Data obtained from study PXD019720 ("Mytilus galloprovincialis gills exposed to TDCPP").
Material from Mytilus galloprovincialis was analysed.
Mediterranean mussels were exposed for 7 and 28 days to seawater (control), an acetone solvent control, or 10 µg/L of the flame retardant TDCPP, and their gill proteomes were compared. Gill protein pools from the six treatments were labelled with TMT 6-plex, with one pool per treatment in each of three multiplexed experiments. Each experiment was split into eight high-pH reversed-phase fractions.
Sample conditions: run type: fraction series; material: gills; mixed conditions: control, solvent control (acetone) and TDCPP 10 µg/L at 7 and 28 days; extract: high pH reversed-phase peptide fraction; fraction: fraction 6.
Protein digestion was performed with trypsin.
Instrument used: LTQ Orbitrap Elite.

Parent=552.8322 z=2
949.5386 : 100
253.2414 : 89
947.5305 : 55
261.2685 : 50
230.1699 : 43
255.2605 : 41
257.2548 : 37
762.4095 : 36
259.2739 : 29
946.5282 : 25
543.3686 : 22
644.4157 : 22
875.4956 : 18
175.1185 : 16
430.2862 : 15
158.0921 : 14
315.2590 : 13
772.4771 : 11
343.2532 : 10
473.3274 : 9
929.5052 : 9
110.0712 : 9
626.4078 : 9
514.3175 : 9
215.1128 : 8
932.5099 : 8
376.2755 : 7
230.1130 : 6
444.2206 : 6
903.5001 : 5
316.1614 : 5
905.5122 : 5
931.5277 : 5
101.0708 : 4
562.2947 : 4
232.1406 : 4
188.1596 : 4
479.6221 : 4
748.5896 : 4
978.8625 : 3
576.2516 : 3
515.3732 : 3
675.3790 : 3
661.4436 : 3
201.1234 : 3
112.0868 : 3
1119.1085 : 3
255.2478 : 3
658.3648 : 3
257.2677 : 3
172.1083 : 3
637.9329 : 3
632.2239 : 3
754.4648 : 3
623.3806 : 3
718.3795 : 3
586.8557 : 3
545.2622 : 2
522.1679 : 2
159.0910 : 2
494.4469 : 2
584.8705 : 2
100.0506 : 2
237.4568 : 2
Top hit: (+229.16)-ISLTQTGR
Assignment confidence: 0.99
Close rivals: n/a
Theoretical neutral mass: 1103.6502 Da; Precursor error: -0.3 ppm; Intensity explained: 31%; Residues whose order the peaks leave open: none
Identified fragments: y1+ (175.1185) | y2+ (232.1406) | y5+ (562.2947) | y6+ (675.3790) | y7+ (762.4095) | b1+ (343.2532) | b2+ (430.2862) | b3+ (543.3686) | b4+ (644.4157) | b5+ (772.4771) | y1-NH3+ (158.0921) | y2-NH3+ (215.1128) | y3-NH3+ (316.1614) | y4-NH3+ (444.2206) | y5-NH3+ (545.2622) | b4-H2O+ (626.4078) | b5-H2O+ (754.4648) | a1+ (315.2590) | a3+ (515.3732) | immonium Q (101.0708) | immonium R-NH3 (112.0868) | tag ion (230.1699)